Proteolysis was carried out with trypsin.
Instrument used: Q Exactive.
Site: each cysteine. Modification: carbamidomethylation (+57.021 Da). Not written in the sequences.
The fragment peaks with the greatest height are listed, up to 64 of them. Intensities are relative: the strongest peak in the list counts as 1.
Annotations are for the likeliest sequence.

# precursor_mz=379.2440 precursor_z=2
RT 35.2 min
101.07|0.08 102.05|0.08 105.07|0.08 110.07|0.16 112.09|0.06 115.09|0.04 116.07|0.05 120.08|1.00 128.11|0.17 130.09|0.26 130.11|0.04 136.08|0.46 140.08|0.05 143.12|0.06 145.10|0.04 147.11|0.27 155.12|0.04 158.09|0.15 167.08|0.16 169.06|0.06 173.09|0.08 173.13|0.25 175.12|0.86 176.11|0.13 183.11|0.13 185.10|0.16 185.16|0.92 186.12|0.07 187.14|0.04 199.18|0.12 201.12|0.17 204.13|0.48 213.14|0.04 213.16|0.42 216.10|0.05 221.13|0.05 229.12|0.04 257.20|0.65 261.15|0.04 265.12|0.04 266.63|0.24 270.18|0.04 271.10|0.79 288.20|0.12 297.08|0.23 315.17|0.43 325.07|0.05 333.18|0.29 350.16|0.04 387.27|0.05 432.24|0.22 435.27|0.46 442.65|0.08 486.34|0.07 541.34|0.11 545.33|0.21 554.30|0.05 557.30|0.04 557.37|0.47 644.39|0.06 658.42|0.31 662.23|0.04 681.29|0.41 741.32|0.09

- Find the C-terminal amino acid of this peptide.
  Lysine, K.

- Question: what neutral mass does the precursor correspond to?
  M = (m/z − 1.00728) × 2 = 756.473 Da.

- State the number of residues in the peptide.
  The peptide is 7 residues long.

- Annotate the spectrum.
  185.16 a2 | 204.13 y2 | 315.17 y3-H2O | 213.16 b2 | 333.18 y3 | 147.11 y1 | 130.09 y1-NH3 | 432.24 y4 | 545.33 y5 | 102.05 immonium E | 186.12 y2-H2O | 644.39 y6

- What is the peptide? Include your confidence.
    IVLVEGK (prob. 0.99)

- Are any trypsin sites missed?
  No, none.